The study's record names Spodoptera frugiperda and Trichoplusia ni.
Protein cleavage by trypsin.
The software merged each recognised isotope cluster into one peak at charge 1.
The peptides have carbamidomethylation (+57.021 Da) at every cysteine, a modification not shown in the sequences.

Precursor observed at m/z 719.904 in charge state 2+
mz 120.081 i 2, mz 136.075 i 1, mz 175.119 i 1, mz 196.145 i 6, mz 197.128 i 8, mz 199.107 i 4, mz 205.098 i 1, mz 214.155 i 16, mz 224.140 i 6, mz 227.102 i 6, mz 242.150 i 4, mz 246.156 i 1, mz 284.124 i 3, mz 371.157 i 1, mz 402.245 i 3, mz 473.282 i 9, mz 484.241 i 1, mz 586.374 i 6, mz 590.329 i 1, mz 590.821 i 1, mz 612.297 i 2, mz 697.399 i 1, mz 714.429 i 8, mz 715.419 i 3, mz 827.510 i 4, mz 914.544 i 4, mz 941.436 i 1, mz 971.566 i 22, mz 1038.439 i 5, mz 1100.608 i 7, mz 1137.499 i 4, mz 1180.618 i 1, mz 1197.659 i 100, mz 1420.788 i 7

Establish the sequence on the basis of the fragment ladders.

The precursor at m/z 719.904, charge 2+, has a neutral mass of 1437.793 Da.

The y series is read from the C-terminus and starts from water plus a proton (19.018):
y1 175.119: +156.101 = R
y2 246.156: +71.037 = A
y? 402.245: +156.089 = perhaps R, or G + V (order unknown)
y? 473.282: +71.037 = A
y? 586.374: +113.092 = L/I
y? 714.429: +128.055 = Q
y? 827.510: +113.081 = L/I
y? 914.544: +87.034 = S
y? 971.566: +57.022 = G
y? 1100.608: +129.042 = E
y? 1197.659: +97.051 = P
Going from the last y ion to the whole peptide (MH+): 241.14 = perhaps L/I + Q (order unknown)

b ions: N-terminus first, starting mass one proton (1.007):
b2 242.150: +241.143 = perhaps L/I + Q (order unknown)
b? 612.297: +370.147 = residues not identified by this step

These singly charged ions give only part of the sequence: <gap 241.143>PEGSLQLA<gap 156.089>AR. L stands for leucine or isoleucine, which have the same mass.

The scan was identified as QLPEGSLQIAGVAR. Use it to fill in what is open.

Gap 241.143 -> QL (241.143)
Gap 156.089 -> GV (156.090)
The peptide's calculated mass is 1437.794 Da.

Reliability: almost certain, 99%
Marked peaks: y1 = 175.119, y2 = 246.156, y4 = 402.245, y5 = 473.282, y6 = 586.374, y7 = 714.429, y8 = 827.510, y9 = 914.544, y10 = 971.566, y11 = 1100.608, y12 = 1197.659, b2 = 242.150, b6 = 612.297, y7-NH3 = 697.399, y12-NH3 = 1180.618, y12-H2O^2 = 590.329, y12-NH3^2 = 590.821, b2-H2O = 224.140, a2 = 214.155, internal-PE-CO = 199.107, internal-PE = 227.102, internal-PEG = 284.124, internal-PEGS = 371.157, internal-PEGSL = 484.241